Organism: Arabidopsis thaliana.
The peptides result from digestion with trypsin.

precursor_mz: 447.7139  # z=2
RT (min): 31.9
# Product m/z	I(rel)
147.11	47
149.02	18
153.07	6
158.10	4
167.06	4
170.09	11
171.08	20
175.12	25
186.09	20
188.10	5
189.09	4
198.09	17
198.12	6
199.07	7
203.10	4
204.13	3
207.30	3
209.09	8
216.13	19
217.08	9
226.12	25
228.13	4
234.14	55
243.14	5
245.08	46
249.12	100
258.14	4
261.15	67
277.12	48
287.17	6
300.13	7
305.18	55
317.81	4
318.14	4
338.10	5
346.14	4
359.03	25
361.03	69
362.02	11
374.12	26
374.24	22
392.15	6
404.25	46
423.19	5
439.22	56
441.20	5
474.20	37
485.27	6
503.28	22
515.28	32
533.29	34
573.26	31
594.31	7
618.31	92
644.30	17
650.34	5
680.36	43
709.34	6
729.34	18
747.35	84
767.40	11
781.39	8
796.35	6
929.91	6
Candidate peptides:
* FEDEINK | 99%
Theoretical neutral mass: 893.4131 Da
Error: +0.2 ppm
Cleavages seen: 6 of 6
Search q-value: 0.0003
Protein match: Peptidyl-prolyl cis-trans isomerase CYP18-2 (CYP18-2, Q9SIH1)
Taxon: Arabidopsis thaliana
Peak labels: 249.12: a2+ | 618.31: y5+ | 747.35: y6+ | 261.15: y2+ | 277.12: b2+ | 147.11: y1+ | 374.12: EDE internal | 503.28: y4+ | 374.24: y3+ | 729.34: y6-H2O+ | 485.27: y4-H2O+ | 392.15: b3+ | 243.14: y2-H2O+